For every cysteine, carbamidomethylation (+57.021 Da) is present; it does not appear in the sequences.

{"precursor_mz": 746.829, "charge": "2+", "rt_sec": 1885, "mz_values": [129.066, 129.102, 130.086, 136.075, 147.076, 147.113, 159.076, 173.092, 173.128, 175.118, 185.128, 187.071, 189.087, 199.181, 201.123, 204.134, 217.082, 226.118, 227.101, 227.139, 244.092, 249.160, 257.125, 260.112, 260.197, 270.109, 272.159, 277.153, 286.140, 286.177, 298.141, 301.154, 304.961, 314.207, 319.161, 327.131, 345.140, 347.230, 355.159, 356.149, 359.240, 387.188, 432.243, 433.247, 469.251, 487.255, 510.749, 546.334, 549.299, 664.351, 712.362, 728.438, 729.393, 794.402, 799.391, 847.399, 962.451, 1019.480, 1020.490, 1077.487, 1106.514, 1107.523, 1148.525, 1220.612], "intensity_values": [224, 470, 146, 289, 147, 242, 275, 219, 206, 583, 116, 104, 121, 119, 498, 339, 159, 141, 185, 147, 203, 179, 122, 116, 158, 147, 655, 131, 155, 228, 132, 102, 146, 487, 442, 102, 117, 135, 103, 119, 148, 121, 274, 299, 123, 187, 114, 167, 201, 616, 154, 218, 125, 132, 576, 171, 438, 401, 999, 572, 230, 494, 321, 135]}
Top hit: GADTADYSYSTVSR
P(correct): 99%
Theoretical neutral mass: 1491.6478 Da | Cleavages seen: 9 of 13 | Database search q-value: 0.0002 | Source protein: Glutamine-rich protein 2 (Qrich2, Q3V2A7) | Species: Mus musculus
Fragment assignments:
m/z 175.118: y1
m/z 799.391: y7
m/z 1077.487: y9
m/z 962.451: y8
m/z 1148.525: y10
m/z 136.075: immonium Y
m/z 129.066: b2
m/z 244.092: b3
m/z 549.299: y5
m/z 712.362: y6
m/z 345.140: b4
m/z 327.131: b4-18

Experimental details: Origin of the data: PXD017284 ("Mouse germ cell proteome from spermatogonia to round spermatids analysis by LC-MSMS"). Taxon: Mus musculus. The sample: material: male germ cells; time: round spermatids; fraction: fraction 1. The proteins had been digested by trypsin. The fragmentation method was HCD, and the measurements were made on Q Exactive HF.